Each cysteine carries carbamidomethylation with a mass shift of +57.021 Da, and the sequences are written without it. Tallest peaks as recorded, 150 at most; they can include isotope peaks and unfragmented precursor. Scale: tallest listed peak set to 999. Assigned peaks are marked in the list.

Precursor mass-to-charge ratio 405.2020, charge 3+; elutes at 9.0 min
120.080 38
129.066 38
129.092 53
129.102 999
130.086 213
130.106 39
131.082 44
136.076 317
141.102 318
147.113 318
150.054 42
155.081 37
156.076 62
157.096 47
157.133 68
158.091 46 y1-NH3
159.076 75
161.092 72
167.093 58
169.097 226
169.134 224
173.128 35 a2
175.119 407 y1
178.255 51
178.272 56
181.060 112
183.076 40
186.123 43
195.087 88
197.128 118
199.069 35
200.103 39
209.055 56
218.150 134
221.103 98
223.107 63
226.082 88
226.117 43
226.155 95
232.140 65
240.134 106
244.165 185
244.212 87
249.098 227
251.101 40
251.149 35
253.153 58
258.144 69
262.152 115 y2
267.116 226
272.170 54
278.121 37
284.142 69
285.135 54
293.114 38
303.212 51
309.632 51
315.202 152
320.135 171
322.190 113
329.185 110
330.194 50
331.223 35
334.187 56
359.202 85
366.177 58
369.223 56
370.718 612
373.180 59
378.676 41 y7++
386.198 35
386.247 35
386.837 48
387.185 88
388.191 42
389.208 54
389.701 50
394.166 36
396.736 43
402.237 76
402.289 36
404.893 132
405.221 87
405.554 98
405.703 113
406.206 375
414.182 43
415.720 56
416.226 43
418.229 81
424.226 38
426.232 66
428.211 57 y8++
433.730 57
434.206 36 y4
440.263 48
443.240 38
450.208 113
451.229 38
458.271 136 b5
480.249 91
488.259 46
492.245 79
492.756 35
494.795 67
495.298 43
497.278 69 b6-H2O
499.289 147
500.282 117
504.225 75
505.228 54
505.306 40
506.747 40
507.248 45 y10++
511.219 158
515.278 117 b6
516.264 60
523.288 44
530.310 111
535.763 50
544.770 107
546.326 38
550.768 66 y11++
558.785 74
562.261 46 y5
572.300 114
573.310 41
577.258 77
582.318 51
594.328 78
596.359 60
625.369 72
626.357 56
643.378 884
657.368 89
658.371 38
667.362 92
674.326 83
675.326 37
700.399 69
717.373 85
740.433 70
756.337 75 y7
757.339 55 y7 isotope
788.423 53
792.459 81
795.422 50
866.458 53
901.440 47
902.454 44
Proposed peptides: {"LSSAVGHQGDSR": "90%"}
Bond coverage: 9 of 11
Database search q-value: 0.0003
From protein: ATP-binding cassette sub-family A member 6 (Abca6, Q8K441)
Protein positions: 1349-1360
Neutral mass: 1212.584 Da
Stretches of unproven order: S3-A4, G9-D10

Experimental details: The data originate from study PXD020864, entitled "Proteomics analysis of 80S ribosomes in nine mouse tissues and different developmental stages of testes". The analysed material came from Mus musculus. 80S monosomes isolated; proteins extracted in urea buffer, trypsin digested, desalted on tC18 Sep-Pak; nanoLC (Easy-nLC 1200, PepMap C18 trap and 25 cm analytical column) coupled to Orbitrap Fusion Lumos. Experimental condition: material: liver; time: adult; extract: 80S ribosome (monosome) proteins. Protein digestion was performed with trypsin. Mass spectrometer: Orbitrap Fusion Lumos. Fragmentation method: HCD.